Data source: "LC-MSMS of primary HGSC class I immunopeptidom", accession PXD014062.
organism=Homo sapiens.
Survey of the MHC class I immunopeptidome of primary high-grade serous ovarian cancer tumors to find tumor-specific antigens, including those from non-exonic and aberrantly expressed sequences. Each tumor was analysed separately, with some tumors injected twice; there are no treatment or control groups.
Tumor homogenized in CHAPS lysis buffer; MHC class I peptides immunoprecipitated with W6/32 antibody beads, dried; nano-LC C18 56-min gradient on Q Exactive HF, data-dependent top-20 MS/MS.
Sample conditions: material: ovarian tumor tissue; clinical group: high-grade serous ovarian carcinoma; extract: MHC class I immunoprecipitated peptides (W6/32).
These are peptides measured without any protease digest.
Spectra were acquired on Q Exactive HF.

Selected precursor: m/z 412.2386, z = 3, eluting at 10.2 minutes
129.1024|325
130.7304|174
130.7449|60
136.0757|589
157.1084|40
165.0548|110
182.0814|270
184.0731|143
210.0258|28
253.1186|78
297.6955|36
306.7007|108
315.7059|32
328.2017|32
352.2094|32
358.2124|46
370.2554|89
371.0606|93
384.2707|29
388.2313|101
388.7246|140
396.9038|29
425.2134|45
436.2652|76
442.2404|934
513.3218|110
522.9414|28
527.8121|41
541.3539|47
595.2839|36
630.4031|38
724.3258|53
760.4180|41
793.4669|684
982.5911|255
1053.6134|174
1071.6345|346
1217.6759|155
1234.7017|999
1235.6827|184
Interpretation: RVADQRKKAY (confidence 0.90)
Mods: none
Elemental formula: C53H91N19O15
Calculated mass: 1233.6942 Da
Precursor mass error: -0.2 ppm
Intensity explained: 59%
Cleavages seen: 3 of 9
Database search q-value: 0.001
Protein: Cytochrome c oxidase subunit 6C (COX6C, P09669)
Neutral mass: 1233.694 Da
Residues the ladder does not order: R1-D4, Q5-K8
Peak assignments: [(1234.7017, "prec"), (442.2404, "b4"), (793.4669, "y6"), (136.0757, "imm Y"), (182.0814, "y1"), (982.5911, "b8"), (388.7246, "y6-17^2"), (253.1186, "y2"), (541.3539, "internal QRKK"), (425.2134, "b4-17")]